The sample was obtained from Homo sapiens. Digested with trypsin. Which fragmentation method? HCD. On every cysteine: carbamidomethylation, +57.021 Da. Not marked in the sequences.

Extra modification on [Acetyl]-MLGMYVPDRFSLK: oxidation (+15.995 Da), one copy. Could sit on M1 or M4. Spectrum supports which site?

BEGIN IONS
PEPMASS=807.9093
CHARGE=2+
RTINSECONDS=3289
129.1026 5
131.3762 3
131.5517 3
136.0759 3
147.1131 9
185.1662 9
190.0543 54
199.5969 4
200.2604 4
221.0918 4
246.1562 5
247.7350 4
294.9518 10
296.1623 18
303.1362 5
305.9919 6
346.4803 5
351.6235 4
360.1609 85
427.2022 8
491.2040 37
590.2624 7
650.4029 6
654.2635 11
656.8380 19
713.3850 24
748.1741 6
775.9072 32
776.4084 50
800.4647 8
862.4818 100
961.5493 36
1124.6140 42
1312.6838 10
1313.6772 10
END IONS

Ion(s) b1 at 190.0543, b3 at 360.1609 and y12++ at 713.3850: match for M1, no match for M4. Site: M1. Peptide: [Acetyl]-M[Oxidation]LGMYVPDRFSLK.

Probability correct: 0.99
Annotation: y1-H2O = 129.10, imm Y = 136.08, y1 = 147.11, b1 = 190.05, b3-CH4SO = 296.16, b2 = 303.14, b3 = 360.16, b4-CH4SO = 427.20, b4 = 491.20, b5-CH4SO = 590.26, y5 = 650.40, b5 = 654.26, y11++ = 656.84, y12++ = 713.39, precursor-CH4SO++ = 775.91, precursor-CH4SO++ isotope = 776.41, y7 = 862.48, y8 = 961.55, y9 = 1124.61, y11 = 1312.68, y11 isotope = 1313.68